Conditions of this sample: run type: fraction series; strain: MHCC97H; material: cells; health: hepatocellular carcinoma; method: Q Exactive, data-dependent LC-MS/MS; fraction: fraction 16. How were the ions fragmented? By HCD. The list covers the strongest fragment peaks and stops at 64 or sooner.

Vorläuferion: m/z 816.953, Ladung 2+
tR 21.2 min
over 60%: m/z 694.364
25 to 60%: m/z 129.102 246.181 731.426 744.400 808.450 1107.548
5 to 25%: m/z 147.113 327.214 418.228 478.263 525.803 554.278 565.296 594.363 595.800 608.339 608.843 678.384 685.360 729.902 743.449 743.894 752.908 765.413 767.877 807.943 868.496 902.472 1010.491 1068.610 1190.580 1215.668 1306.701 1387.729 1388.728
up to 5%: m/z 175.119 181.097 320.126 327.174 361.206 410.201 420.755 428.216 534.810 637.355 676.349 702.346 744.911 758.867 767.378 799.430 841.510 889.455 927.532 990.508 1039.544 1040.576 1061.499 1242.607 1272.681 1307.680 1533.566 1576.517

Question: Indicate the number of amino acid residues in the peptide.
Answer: The peptide has 15 residues.

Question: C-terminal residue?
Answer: K (lysine).

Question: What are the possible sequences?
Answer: GLRPGIHHSLFGDVK (99%)

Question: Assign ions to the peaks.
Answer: 129.102: y1-H2O+, 147.113: y1+, 246.181: y2+, 320.126: internal FGD, 327.214: b3+, 361.206: y3+, 418.228: y4+, 478.263: b9++, 525.803: b10-H2O++, 534.810: b10++, 565.296: y5+, 594.363: b6+, 608.339: b11++, 608.843: b11++ M+1, 678.384: y6+, 685.360: b13-H2O++, 694.364: b13++, 731.426: b7+, 743.894: b14++, 744.400: b14++ M+1, 765.413: y7+, 807.943: precursor-H2O++, 808.450: precursor-NH3++, 868.496: b8+, 902.472: y8+, 1039.544: y9+, 1068.610: b10+, 1215.668: b11+, 1272.681: b12+, 1306.701: y12+, 1387.729: b13+, 1388.728: b13+ M+1

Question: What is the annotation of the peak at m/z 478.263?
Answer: m/z 478.263 is labelled b9++, which refers to the first 9 residues (GLRPGIHHS), charge 2+.